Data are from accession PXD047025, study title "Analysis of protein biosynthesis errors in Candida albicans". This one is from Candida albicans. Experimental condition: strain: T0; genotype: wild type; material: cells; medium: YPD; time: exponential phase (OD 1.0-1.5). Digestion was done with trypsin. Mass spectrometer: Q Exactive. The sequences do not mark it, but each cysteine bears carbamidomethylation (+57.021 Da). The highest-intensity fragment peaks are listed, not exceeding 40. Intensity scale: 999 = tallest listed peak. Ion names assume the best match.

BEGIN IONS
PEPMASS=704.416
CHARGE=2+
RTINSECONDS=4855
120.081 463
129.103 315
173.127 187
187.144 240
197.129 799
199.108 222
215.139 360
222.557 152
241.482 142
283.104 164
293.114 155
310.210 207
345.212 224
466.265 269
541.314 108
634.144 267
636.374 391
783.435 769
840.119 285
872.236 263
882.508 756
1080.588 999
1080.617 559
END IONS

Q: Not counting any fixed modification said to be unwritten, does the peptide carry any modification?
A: The answer is no.

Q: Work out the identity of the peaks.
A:
466.27  y4
636.37  y6 +GL
783.44  y7 +F
882.51  y8 +V
1080.62  y10 +PT
215.14  b2 +IT
129.10  y1-H2O
197.13  b2-H2O
310.21  b3-H2O
187.14  a2
199.11  internal-PT
120.08  imm F

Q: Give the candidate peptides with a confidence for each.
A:
  ITLPTVFGLTAFK [99%]

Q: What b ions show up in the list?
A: b2.

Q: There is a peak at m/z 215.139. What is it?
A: m/z: 215.139 | Ion: b2 | Description: the first 2 residues (IT), charge 1+

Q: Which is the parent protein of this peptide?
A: MICOS complex subunit (CAALFM_C105490CA, Q5A2C6), residues 156 to 168.

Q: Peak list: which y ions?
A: y4, y6, y7, y8 and y10.